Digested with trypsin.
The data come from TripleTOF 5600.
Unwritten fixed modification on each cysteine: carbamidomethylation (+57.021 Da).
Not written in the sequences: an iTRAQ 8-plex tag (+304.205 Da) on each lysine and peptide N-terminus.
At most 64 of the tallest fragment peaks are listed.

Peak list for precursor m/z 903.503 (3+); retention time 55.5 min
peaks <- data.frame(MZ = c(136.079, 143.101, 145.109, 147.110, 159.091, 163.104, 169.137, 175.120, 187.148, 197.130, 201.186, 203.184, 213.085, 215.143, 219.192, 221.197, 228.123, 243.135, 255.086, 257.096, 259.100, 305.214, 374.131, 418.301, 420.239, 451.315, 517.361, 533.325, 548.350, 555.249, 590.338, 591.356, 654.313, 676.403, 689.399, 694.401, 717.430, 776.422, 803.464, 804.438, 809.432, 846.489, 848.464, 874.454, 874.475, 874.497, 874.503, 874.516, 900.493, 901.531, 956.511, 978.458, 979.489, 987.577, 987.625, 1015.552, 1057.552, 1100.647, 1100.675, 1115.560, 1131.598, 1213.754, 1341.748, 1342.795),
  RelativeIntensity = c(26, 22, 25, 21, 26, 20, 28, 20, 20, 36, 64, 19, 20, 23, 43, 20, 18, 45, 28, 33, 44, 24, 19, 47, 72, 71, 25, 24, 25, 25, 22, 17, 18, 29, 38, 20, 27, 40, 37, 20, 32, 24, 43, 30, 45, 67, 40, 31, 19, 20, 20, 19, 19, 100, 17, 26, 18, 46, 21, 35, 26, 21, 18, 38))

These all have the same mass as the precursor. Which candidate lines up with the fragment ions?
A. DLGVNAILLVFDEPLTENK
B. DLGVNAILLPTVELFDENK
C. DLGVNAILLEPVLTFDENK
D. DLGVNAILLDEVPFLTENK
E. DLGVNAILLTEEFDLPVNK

C
Matches among the b and y ions: 10 for A, 12 for B, 14 for C, 10 for D and 9 for E.

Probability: 0.99
Ion assignments:
y(1): 451.315
y(3): 694.401
y(4): 809.432
y(5): 956.511
y(6): 1057.552
b(1): 420.239
b(2): 533.325
b(3): 590.338
b(5): 803.464
b(6): 874.497
b(7): 987.577
b(8): 1100.675
b(9): 1213.754
b(10): 1342.795
y(3)-H2O: 676.403
cleaved tag: 305.214